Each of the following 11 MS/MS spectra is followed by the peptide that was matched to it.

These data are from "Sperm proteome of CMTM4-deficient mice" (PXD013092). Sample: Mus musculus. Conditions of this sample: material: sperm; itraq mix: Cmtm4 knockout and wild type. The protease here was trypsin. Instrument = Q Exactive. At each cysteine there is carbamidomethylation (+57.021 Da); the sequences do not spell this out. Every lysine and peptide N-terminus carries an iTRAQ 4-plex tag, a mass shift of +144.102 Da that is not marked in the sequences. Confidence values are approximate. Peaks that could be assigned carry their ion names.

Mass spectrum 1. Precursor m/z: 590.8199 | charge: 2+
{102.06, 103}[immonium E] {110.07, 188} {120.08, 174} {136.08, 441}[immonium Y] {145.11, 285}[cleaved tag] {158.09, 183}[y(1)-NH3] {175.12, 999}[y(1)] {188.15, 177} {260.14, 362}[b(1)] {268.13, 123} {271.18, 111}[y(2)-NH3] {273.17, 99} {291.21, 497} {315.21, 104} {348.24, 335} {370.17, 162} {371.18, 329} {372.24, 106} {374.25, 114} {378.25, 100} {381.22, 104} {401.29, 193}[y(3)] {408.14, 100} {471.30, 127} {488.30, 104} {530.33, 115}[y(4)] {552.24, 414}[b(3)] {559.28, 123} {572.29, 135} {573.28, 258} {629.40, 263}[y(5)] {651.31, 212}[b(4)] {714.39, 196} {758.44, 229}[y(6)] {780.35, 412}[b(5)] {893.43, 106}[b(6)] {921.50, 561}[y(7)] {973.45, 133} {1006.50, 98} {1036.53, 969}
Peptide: DYEVELLR (confident)
Share of listed intensity explained: 51%
From protein: Nucleolar transcription factor 1 (Ubtf, P25976)
Neutral mass: 1179.625 Da

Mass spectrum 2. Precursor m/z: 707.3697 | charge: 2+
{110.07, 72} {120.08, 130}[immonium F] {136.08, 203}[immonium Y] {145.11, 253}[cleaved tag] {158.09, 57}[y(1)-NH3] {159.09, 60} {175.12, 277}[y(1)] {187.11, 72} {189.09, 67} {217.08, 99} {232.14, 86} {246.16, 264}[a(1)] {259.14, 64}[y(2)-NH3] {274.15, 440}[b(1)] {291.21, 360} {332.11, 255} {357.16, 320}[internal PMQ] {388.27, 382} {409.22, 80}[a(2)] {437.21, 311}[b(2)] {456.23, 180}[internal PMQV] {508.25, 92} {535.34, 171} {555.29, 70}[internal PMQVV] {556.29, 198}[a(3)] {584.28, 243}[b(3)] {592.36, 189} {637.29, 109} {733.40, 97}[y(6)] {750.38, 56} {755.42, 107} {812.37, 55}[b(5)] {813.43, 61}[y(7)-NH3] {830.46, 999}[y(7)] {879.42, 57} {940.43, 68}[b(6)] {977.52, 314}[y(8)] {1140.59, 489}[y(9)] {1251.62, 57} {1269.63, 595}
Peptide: EYFPMQVVTR (confident)
Share of listed intensity explained: 64%
From protein: Thimet oligopeptidase (Thop1, Q8C1A5)
Neutral mass: 1412.725 Da

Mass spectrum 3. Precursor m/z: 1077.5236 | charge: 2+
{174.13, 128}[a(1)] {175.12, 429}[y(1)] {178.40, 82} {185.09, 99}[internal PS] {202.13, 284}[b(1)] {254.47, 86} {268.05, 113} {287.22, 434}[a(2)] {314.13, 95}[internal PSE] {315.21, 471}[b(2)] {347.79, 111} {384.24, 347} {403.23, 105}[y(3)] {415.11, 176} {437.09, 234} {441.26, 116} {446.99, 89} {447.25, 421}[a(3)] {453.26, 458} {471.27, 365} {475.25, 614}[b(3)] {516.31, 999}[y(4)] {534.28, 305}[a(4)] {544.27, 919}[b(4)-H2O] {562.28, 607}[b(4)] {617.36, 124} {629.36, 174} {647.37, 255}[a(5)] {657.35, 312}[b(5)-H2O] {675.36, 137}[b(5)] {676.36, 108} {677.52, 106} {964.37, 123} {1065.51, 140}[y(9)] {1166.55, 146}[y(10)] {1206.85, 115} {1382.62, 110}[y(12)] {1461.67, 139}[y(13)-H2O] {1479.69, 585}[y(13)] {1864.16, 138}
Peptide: GLCSLPSETTMMADIVER (confident)
Share of listed intensity explained: 72%
From protein: Dimethylaniline monooxygenase [N-oxide-forming] 2 (Fmo2, Q8K2I3)
Neutral mass: 2153.033 Da

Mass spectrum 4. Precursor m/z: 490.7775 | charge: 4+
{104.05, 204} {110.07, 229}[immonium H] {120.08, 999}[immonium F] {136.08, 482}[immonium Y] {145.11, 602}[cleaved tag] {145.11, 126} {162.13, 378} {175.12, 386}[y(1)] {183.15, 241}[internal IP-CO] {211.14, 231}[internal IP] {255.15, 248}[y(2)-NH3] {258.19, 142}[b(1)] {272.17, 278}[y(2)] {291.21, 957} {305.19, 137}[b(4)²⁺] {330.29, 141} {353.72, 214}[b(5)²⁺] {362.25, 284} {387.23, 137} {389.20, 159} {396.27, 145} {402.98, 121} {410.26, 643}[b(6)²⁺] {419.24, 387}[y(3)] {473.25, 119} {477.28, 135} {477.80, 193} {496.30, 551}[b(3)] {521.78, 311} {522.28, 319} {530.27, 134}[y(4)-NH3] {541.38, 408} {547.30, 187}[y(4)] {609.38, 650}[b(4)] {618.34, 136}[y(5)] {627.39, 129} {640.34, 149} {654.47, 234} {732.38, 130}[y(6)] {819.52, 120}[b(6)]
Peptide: ITHIPLYFVNAQFPR (confident)
Share of listed intensity explained: 61%
From protein: Aladin (Aaas, P58742)
Neutral mass: 1959.081 Da

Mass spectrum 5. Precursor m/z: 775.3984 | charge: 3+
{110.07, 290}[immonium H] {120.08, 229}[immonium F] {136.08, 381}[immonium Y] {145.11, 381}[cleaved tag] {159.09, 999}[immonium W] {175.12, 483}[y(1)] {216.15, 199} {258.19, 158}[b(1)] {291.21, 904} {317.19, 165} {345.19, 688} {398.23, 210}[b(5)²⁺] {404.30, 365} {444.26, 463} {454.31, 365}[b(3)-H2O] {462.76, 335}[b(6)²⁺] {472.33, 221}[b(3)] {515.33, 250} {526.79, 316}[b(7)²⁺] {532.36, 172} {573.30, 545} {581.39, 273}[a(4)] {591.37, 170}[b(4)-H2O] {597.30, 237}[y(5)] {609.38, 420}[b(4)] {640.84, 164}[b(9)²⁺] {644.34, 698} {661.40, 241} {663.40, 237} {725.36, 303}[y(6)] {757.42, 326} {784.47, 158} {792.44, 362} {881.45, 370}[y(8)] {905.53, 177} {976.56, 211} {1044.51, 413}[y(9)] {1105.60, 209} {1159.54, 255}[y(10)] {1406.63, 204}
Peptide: LLTHWEQLDYGVQFTSSR (confident)
Share of listed intensity explained: 51%
Neutral mass: 2323.173 Da

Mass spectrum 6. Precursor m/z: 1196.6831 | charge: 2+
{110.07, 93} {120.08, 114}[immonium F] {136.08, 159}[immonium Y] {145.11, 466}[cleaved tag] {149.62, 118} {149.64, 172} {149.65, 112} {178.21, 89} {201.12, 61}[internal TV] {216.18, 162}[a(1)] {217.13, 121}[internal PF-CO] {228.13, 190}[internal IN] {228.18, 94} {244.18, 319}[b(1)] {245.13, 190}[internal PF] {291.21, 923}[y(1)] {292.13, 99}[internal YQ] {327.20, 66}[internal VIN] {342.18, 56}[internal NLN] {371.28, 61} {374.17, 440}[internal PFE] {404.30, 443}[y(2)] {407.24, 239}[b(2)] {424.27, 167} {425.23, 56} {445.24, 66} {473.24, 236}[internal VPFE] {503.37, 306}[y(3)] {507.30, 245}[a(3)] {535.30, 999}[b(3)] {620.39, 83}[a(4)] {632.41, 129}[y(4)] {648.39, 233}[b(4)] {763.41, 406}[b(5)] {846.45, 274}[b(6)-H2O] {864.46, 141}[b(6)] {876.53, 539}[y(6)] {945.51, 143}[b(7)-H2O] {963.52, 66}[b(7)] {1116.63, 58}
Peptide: VYQIDTVINLNVPFEVIK (confident)
Share of listed intensity explained: 88%
From protein: GTP:AMP phosphotransferase AK3, mitochondrial (Ak3, Q9WTP7)
Neutral mass: 2391.352 Da

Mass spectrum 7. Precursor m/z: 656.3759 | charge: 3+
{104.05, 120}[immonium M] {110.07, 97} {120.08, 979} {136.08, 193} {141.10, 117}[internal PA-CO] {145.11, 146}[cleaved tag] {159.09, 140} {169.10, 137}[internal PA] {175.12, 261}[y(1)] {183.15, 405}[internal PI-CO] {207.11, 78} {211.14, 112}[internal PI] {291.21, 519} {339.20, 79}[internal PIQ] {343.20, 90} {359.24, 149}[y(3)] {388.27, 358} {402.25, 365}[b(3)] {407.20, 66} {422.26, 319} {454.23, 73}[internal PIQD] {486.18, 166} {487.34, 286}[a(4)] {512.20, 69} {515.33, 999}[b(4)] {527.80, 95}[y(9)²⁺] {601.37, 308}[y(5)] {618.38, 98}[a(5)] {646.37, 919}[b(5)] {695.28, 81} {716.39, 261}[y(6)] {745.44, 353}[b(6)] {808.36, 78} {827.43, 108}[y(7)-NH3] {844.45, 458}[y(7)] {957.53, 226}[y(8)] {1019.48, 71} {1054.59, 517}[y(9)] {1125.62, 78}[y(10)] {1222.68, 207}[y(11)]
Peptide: LSGIMVPAPIQDLEALR (confident)
Share of listed intensity explained: 68%
From protein: Ataxin-10 (Atxn10, P28658)
Neutral mass: 1966.106 Da

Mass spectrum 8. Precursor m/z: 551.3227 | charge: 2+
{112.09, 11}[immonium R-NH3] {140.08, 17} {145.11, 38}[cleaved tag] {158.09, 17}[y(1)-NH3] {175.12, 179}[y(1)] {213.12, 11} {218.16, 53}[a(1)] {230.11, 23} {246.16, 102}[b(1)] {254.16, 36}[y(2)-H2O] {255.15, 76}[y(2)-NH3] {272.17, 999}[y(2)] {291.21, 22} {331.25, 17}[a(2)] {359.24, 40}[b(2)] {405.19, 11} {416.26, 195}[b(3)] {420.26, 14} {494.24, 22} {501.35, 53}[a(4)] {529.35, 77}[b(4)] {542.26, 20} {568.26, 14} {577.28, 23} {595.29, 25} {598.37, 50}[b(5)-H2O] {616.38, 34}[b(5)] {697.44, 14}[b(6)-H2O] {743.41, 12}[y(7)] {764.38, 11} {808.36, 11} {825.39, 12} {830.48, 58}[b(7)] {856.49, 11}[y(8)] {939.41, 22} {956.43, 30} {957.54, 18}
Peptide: TIGISVDPR (confident)
Share of listed intensity explained: 87%
From protein: Large ribosomal subunit protein eL13 (Rpl13, P47963)
Neutral mass: 1100.631 Da

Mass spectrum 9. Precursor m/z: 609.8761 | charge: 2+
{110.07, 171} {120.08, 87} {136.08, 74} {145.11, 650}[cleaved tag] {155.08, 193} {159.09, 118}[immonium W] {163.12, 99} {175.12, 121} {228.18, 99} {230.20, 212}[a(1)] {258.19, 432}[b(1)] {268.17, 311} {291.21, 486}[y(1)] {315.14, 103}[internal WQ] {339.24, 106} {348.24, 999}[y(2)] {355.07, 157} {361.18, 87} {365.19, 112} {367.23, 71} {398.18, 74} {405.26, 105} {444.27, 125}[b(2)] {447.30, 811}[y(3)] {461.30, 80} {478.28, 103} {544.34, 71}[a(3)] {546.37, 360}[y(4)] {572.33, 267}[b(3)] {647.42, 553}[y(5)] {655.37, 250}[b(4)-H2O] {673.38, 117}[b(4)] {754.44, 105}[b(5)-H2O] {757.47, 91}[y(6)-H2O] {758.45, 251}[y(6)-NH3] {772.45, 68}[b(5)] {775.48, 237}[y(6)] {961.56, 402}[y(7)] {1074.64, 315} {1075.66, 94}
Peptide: LWQTVVGK (confident)
Share of listed intensity explained: 73%
From protein: Serine-threonine kinase receptor-associated protein (Strap, Q9Z1Z2)
Neutral mass: 1217.738 Da

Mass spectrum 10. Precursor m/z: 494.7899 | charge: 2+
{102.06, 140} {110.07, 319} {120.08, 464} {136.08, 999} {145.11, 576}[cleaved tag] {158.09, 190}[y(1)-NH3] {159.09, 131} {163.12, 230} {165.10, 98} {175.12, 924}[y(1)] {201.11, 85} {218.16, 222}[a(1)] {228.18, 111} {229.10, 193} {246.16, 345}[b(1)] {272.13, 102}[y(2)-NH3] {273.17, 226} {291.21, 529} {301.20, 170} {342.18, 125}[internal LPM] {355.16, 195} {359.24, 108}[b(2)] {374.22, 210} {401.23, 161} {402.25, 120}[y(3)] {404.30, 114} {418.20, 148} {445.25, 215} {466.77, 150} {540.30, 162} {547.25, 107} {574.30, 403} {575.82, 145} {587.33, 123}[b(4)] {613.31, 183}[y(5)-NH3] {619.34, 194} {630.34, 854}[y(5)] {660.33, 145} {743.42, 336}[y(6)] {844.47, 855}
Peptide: TLPMINR (probable)
Share of listed intensity explained: 38%
From protein: Acyl-CoA dehydrogenase family member 11 (Acad11, Q80XL6)
Neutral mass: 987.565 Da

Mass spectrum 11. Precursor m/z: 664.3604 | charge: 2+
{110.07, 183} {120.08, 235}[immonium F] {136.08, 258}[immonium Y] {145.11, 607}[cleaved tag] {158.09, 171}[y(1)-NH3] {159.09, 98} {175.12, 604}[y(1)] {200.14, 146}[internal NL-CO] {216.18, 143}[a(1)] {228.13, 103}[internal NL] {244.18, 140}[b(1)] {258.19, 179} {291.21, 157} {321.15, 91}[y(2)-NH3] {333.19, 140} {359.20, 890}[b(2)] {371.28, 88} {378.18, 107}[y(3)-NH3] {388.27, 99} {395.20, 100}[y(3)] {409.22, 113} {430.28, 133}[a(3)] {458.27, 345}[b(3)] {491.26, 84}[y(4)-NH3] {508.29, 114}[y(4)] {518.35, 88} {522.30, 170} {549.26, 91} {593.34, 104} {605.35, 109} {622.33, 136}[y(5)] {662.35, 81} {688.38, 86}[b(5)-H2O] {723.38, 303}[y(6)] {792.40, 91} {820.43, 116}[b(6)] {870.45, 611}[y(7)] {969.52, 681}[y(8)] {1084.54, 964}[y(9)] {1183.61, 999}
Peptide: VDVFTNLGYR (confident)
Share of listed intensity explained: 72%
From protein: THO complex subunit 6 homolog (Thoc6, Q5U4D9)
Neutral mass: 1326.706 Da